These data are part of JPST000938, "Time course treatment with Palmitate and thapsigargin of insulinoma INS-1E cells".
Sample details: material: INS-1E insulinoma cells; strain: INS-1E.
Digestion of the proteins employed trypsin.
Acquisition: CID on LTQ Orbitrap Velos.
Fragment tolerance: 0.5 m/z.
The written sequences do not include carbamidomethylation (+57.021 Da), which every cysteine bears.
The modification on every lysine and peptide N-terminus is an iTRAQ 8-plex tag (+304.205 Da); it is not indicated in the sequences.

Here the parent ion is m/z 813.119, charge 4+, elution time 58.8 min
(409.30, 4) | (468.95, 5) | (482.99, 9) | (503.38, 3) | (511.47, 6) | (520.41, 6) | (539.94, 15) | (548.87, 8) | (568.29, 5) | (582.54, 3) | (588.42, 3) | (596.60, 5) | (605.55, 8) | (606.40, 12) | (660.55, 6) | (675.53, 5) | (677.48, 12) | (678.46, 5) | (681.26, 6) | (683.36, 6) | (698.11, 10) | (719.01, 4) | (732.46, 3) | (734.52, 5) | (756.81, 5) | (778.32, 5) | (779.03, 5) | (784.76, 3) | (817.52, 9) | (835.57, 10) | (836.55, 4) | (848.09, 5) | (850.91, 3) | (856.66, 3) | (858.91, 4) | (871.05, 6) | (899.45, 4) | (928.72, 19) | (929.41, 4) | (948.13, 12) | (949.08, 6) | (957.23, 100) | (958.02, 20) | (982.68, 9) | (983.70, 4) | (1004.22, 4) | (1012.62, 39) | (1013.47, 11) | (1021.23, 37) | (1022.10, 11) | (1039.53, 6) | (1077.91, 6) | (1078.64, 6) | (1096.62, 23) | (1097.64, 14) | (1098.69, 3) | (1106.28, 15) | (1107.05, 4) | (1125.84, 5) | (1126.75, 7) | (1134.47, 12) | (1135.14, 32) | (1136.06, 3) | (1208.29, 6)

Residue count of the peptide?
It contains 27 residues.

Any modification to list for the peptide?
Yes. To be listed: oxidation on M18.

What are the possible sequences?
- STLAGTFGGLQGDNAHEM(ox)ENSEDTYER | 0.99

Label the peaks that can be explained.
568.29	y4
588.42	b3-H2O
606.40	b3
677.48	b4
678.46	b4 isotope
683.36	y5
698.11	b12++
734.52	b5
778.32	y12++
817.52	b6-H2O
835.57	b6
836.55	b6 isotope
848.09	b15++
871.05	y14++
899.45	y7
928.72	y15++
957.23	y16++
982.68	b7
983.70	b7 isotope
1013.47	y8
1021.23	y17++
1039.53	b8
1078.64	b9-H2O
1096.62	b9
1097.64	b9 isotope
1106.28	y19++
1134.47	y20++

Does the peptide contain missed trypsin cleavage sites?
No missed sites.

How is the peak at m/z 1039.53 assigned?
At m/z 1039.53 the ion is b8, which denotes the first 8 residues (STLAGTFG), charge 1+.